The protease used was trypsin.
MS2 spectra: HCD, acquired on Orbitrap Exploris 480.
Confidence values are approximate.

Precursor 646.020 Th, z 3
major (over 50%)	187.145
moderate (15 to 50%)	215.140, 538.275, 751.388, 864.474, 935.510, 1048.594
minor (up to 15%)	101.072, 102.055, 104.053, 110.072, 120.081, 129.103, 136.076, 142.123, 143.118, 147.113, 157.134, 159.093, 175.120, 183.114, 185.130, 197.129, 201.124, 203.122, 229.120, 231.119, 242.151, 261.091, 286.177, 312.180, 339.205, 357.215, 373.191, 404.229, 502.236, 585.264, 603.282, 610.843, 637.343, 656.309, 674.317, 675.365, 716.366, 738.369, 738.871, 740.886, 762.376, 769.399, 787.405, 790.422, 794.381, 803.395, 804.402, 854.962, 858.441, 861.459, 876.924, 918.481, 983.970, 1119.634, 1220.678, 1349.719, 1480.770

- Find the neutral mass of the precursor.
  Evaluating 3 × (m/z − 1.00728) gives 1935.038 Da.

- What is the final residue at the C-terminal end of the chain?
  Arginine, i.e. R.

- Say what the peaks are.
  175.120	y1
312.180	y2
538.275	y4
637.343	y5
751.388	y6
864.474	y7
935.510	y8
1048.594	y9
1119.634	y10
1220.678	y11
610.843	y11 2+
1349.719	y12
675.365	y12 2+
1480.770	y13
740.886	y13 2+
790.422	y14 2+
861.459	y16 2+
215.140	b2
286.177	b3
357.215	b4
716.366	b7
918.481	y8-NH3
197.129	b2-H2O
339.205	b4-H2O
187.145	a2
157.134	internal-IA-CO
185.130	internal-IA
203.122	internal-VM-CO
231.119	internal-VM
242.151	internal-AAV
261.091	internal-ME
373.191	internal-AAVM
102.055	Imm-E
104.053	Imm-M
110.072	Imm-H

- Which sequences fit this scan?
  #1 TIAAVMETALALNVPEHR	almost certain, 99%

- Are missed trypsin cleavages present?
  Missed cleavages: none.